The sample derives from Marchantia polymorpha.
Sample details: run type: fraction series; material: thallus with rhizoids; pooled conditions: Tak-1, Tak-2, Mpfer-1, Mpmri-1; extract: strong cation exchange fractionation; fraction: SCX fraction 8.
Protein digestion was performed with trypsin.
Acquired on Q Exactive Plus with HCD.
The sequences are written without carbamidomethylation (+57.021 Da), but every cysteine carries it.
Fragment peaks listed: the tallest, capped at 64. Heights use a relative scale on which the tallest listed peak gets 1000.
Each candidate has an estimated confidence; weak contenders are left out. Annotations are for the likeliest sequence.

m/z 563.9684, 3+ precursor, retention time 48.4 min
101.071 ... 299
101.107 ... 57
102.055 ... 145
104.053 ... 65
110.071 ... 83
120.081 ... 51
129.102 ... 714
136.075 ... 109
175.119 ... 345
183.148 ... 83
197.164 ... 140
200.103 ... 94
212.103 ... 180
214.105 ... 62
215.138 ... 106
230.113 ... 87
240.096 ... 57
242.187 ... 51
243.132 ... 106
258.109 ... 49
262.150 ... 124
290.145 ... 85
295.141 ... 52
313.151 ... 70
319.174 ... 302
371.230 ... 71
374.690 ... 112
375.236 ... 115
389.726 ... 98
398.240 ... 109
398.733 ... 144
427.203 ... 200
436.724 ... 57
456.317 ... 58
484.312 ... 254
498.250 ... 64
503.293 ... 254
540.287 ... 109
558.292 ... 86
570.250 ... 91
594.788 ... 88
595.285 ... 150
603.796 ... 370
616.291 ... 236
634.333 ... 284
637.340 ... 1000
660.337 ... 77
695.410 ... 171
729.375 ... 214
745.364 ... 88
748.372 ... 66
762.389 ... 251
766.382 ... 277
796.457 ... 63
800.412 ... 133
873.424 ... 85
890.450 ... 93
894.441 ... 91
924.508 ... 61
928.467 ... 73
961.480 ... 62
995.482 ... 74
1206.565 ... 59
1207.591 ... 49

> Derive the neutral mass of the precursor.
1688.883 Da, found by subtracting 1.00728 from the m/z and multiplying the difference by 3.

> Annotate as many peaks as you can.
175.119 y1 | 290.145 y2 | 427.203 y3 | 214.105 y3^2 | 540.287 y4 | 637.340 y5 | 319.174 y5^2 | 766.382 y6 | 894.441 y7 | 995.482 y8 | 498.250 y8^2 | 1206.565 y10 | 603.796 y10^2 | 660.337 y11^2 | 242.187 b2 | 371.230 b3 | 484.312 b4 | 695.410 b6 | 796.457 b7 | 398.733 b7^2 | 924.508 b8 | 748.372 y6-18 | 374.690 y6-18^2 | 594.788 y10-18^2 | 595.285 y10-17^2 | 389.726 b7-18^2 | 101.107 a1 | 456.317 a4 | 558.292 parent-17^3 | 212.103 PN internal | 215.138 IE-28 internal | 230.113 TQ internal | 240.096 QE-18 internal | 243.132 IE internal | 258.109 QE internal | 295.141 PNT-18 internal | 313.151 PNT internal | 570.250 PNTQE internal | 101.071 Imm-Q | 102.055 Imm-E | 110.071 Imm-H

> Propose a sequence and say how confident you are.
KIELPNTQEPIHDR (almost certain, 99%)
Probably co-isolated: KTEQEIAQQMQISR/3 at m/z 563.96, with 262.150 y2 | 375.236 y3 | 503.293 y4 | 616.291 b5 | 634.333 y5 | 729.375 b6 | 762.389 y6 | 800.412 b7 | 890.450 y7 | 928.467 b8 | 961.480 y8